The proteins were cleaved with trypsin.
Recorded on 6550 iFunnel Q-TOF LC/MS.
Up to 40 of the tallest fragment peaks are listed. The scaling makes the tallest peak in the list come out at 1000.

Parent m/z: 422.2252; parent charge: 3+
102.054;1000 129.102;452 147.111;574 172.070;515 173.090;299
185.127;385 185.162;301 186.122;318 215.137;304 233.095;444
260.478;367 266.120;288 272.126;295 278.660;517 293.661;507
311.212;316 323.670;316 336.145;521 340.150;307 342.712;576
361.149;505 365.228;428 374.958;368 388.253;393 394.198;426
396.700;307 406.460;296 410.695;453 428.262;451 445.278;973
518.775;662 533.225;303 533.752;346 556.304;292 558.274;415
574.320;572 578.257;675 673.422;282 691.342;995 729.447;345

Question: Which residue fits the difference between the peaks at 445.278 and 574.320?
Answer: The gap is 129.042, which matches glutamate (E), residue mass 129.043.

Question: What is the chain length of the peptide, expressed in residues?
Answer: 11 amino acid residues.

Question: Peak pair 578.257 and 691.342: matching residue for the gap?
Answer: Observed difference: 113.085. Matching residue: leucine or isoleucine (L/I). Residue mass: 113.084.

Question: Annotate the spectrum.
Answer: 147.111 y1 +K, 388.253 y3 +QL, 445.278 y4 +G, 574.320 y5 +E, 518.775 y9^2, 578.257 b5, 691.342 b6 +L, 410.695 b7^2 +E, 129.102 y1-H2O, 556.304 y5-H2O, 278.660 y5-H2O^2, 102.054 Imm-E

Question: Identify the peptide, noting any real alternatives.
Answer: DLHPDLEGQLK (prob. 0.90)

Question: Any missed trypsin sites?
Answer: No, none.